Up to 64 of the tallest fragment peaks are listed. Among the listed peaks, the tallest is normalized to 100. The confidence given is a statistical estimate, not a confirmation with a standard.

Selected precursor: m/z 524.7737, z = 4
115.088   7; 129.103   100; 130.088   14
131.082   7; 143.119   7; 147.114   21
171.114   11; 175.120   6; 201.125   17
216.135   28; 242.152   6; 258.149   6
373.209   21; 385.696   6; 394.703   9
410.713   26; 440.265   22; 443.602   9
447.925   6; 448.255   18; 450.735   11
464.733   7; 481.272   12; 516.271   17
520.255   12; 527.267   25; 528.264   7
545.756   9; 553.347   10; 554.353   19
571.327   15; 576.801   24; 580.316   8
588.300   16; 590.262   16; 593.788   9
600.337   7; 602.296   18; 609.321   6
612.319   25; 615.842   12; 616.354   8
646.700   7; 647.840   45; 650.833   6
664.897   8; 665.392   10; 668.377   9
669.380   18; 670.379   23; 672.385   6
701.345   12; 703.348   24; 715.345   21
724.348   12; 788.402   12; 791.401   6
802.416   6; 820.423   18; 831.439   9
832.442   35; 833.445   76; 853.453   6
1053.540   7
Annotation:
ion	m/z
y1	147.114
y7	853.453
y9	1053.540
y9++	527.267
y10++	576.801
y11++	612.319
y12++	647.840
b5	590.262
b6	703.348
b7	802.416
y1-H2O	129.103
y1-NH3	130.088
y12-CH4SO++	615.842
int(VAA)	242.152
Call: M[+15.9949]NKAELVAAVAEKTDM[+15.9949]SKK
Est. probability: 90%
Formula: C87H154N24O31S2 | Calculated mass: 2095.0653 Da | Mass error: +0.2 ppm | Share of listed intensity explained: 32% | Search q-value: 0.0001 | Precursor neutral mass: 2095.066 Da | Residues whose order the peaks leave open: M1-E5, A11-E12, K13-K18

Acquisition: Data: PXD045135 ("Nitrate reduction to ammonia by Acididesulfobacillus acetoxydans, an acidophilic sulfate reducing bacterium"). Derived from Acididesulfobacillus acetoxydans. Sample details: strain: DSM 29876; material: cells; medium: anoxic basal medium with glycerol and yeast extract; time: mid-exponential phase; treatment: sulfate as electron acceptor (20 mM sulfate). Protease: trypsin. Fragment spectra were generated by HCD and measured on Orbitrap Exploris 480.